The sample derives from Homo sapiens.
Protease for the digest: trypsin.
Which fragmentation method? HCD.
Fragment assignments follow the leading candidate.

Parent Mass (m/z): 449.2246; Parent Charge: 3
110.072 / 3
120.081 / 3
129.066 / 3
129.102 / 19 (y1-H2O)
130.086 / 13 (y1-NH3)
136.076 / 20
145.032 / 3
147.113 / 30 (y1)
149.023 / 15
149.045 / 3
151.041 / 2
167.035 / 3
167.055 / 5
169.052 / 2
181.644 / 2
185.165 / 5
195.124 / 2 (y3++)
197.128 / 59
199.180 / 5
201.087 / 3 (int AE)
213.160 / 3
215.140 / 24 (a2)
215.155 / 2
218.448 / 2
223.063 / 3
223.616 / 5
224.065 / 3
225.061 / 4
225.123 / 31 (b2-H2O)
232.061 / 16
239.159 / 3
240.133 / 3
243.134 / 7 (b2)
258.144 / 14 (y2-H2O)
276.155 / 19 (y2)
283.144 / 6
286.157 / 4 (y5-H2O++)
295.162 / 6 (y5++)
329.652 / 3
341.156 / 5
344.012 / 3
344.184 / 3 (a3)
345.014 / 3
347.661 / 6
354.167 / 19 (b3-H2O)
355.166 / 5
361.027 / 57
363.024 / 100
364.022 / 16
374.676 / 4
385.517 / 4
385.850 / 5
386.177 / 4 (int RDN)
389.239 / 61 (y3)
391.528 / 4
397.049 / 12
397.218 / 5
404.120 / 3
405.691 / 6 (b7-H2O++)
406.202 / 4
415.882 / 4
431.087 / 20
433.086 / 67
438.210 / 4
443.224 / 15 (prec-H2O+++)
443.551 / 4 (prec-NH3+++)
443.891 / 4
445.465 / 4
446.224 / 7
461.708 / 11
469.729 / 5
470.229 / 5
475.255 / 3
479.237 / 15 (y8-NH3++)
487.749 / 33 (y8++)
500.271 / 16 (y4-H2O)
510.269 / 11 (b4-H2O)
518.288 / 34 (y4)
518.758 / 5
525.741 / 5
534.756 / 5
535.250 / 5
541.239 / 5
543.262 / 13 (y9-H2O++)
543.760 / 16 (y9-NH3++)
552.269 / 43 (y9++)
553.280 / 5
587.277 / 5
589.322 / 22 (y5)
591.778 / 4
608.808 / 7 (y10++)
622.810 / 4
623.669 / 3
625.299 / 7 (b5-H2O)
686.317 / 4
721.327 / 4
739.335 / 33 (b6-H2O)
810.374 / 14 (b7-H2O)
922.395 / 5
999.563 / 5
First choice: Q(+0.98)LERDNAELEK
Posterior probability: 99%
Explained intensity: 47%
From protein: Keratin, type I cuticular Ha4 (KRT34, O76011)